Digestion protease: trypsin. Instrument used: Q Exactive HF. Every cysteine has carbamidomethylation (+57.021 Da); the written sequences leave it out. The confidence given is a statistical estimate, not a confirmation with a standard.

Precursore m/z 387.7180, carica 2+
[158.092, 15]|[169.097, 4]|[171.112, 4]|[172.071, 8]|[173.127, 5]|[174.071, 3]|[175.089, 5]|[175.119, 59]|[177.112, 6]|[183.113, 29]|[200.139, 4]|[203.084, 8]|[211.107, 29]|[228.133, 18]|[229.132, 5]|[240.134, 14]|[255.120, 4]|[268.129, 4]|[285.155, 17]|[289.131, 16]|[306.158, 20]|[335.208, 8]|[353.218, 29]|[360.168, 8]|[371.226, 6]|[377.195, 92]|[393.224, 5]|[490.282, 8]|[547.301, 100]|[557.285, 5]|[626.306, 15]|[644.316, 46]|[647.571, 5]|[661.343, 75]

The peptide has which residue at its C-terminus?
Arginine, R.

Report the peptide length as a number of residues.
7 amino acid residues.

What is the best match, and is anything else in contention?
LNGIAMR [very strong]

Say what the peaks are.
158.092 y1-NH3
171.112 internal GI
172.071 internal NG
175.089 internal AM-CO
175.119 y1
200.139 a2
203.084 internal AM
211.107 b2-NH3
228.133 b2
268.129 b3-NH3
285.155 b3
289.131 y2-NH3
306.158 y2
360.168 y3-NH3
377.195 y3
490.282 y4
547.301 y5
644.316 y6-NH3
661.343 y6

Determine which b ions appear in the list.
b2 and b3.